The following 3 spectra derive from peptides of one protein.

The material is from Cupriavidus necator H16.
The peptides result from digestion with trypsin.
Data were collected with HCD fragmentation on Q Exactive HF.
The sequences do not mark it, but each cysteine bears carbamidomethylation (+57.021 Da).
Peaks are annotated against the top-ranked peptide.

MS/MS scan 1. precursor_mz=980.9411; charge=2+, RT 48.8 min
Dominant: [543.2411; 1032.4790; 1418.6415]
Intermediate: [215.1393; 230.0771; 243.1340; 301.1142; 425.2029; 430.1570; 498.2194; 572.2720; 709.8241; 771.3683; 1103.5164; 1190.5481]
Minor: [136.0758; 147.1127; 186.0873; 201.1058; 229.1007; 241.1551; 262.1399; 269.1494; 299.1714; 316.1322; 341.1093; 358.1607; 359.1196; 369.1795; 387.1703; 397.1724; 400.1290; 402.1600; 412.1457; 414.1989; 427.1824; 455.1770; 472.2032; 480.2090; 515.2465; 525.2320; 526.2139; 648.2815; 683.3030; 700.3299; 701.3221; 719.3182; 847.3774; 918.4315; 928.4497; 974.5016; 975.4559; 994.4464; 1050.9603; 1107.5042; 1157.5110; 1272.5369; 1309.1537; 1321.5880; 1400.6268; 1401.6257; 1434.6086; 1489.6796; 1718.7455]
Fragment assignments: 147.1127 y1+, 262.1399 y2+, 425.2029 y3+, 572.2720 y4+, 700.3299 y5+, 771.3683 y6+, 918.4315 y7+, 975.4559 y8+, 1032.4790 y9+, 1103.5164 y10+, 1190.5481 y11+, 1321.5880 y12+, 1418.6415 y13+, 709.8241 y13++, 1489.6796 y14+, 1718.7455 y16+, 243.1340 b2+, 358.1607 b3+, 472.2032 b4+, 543.2411 b5+, 683.3030 y5-NH3+, 1400.6268 y13-H2O+, 1401.6257 y13-NH3+, 455.1770 b4-NH3+, 525.2320 b5-H2O+, 526.2139 b5-NH3+, 215.1393 a2+, 515.2465 a5+, 186.0873 int. NA, 201.1058 int. PM-CO, 229.1007 int. PM, 230.0771 int. DN, 301.1142 int. DNA, 316.1322 int. PMS, 341.1093 int. EDN-H2O, 359.1196 int. EDN, 387.1703 int. APMS, 430.1570 int. EDNA, 136.0758 Imm-Y
Possible sequences:
  LEDNAPMSAGGFAQFYDK (99%)

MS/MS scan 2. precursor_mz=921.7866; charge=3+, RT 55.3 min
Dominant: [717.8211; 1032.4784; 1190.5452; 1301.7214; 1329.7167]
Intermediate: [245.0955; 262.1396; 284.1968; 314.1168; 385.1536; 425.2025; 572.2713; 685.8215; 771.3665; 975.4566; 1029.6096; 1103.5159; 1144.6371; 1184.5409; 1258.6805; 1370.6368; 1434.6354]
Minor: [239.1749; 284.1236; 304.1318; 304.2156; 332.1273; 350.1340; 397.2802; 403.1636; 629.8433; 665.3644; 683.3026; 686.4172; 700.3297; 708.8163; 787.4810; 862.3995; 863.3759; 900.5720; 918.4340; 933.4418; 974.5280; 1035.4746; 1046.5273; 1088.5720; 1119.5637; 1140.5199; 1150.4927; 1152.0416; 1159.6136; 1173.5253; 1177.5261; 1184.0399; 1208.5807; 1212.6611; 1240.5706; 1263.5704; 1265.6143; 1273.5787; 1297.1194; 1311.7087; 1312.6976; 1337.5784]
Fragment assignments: 262.1396 y2+, 425.2025 y3+, 572.2713 y4+, 700.3297 y5+, 771.3665 y6+, 918.4340 y7+, 975.4566 y8+, 1032.4784 y9+, 1103.5159 y10+, 1190.5452 y11+, 1337.5784 y12+, 1434.6354 y13+, 717.8211 y13++, 1140.5199 y20++, 1184.0399 y21++, 1240.5706 y22++, 1297.1194 y23++, 284.1968 b3+, 397.2802 b4+, 787.4810 b7+, 900.5720 b8+, 1029.6096 b9+, 1144.6371 b10+, 1258.6805 b11+, 629.8433 b11++, 1329.7167 b12+, 665.3644 b12++, 683.3026 y5-NH3+, 1173.5253 y11-NH3+, 1273.5787 y12-CH4SO+, 1370.6368 y13-CH4SO+, 685.8215 y13-CH4SO++, 708.8163 y13-H2O++, 1152.0416 y21-CH4SO++, 1208.5807 y22-CH4SO++, 1311.7087 b12-H2O+, 1312.6976 b12-NH3+, 1301.7214 a12+, 245.0955 int. PM(ox), 314.1168 int. PM(ox)S-H2O, 332.1273 int. PM(ox)S, 403.1636 int. APM(ox)S, 1184.5409 y21++ 13C
Possible sequences:
  AVLLSFRLEDNAPM(ox)SAGGFAQFYDK (99%)

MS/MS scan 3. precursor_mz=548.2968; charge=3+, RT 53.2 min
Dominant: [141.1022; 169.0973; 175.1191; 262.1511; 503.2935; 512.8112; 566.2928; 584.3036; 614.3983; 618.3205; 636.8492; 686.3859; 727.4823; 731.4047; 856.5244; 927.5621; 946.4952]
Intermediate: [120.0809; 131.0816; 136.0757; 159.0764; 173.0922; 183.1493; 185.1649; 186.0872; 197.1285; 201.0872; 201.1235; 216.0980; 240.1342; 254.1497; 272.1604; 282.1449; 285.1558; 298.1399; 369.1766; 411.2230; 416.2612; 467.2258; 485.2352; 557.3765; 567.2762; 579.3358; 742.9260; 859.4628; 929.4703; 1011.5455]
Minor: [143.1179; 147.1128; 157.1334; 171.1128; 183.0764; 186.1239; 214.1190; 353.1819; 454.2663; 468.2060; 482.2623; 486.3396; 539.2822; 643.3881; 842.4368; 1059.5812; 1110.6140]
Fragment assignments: 175.1191 y1+, 416.2612 y4+, 503.2935 y5+, 618.3205 y6+, 731.4047 y7+, 859.4628 y8+, 946.4952 y9+, 1059.5812 y10+, 636.8492 y12++, 201.0872 b2+, 485.2352 b5+, 584.3036 b6+, 842.4368 y8-NH3+, 929.4703 y9-NH3+, 183.0764 b2-H2O+, 282.1449 b3-H2O+, 353.1819 b4-H2O+, 467.2258 b5-H2O+, 468.2060 b5-NH3+, 566.2928 b6-H2O+, 567.2762 b6-NH3+, 173.0922 a2+, 272.1604 a3+, 143.1179 int. AV-CO, 171.1128 int. AV, 186.0872 int. AN, 186.1239 int. NV-CO, 201.1235 int. IS, 214.1190 int. NV, 216.0980 int. SQ, 285.1558 int. VAN
Possible sequences:
  EAVANVISQLDSGALR (99%)

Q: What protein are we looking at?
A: 2,3,4,5-tetrahydropyridine-2,6-dicarboxylate N-succinyltransferase (dapD, Q0KA05).

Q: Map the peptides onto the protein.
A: EAVANVISQLDSGALR (30-45), AVLLSFRLEDNAPMSAGGFAQFYDK (63-87), LEDNAPMSAGGFAQFYDK (70-87).

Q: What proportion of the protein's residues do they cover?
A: The peptides cover 41 of the 275 residues, i.e. 15%.